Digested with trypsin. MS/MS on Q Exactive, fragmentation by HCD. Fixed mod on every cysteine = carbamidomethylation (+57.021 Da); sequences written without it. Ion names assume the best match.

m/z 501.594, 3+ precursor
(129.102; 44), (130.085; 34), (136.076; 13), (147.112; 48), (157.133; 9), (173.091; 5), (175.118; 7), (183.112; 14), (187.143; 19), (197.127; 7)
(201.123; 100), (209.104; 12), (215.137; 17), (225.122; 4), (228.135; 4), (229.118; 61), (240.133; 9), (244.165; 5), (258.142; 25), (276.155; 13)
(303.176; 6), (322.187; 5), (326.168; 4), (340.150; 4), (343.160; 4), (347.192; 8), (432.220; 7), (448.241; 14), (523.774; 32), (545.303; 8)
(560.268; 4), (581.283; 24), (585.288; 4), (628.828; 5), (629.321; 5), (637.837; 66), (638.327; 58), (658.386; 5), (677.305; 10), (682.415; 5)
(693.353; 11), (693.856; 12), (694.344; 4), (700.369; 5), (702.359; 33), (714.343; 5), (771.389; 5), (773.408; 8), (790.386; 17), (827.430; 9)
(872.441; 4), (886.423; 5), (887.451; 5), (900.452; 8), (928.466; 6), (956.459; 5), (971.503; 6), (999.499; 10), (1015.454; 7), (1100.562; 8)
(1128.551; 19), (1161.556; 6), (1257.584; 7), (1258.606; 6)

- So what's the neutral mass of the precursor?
  Evaluating 3 × (m/z − 1.00728) gives 1501.760 Da.

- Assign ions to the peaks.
  129.10 = y1-H2O; 130.09 = y1-NH3; 147.11 = y1; 173.09 = internal-TA; 201.12 = a2; 229.12 = b2; 258.14 = y2-H2O; 276.16 = y2; 347.19 = y3; 448.24 = y4; 523.77 = y9^2; 581.28 = y10^2; 628.83 = y11-H2O^2; 629.32 = y11-NH3^2; 637.84 = y11^2; 693.35 = y12-H2O^2; 693.86 = y12-H2O^2 iso1; 702.36 = y12^2; 1161.56 = y10

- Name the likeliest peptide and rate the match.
  VELDAERIETAEK, 99%

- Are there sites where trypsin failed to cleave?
  The peptide has 1, after R7.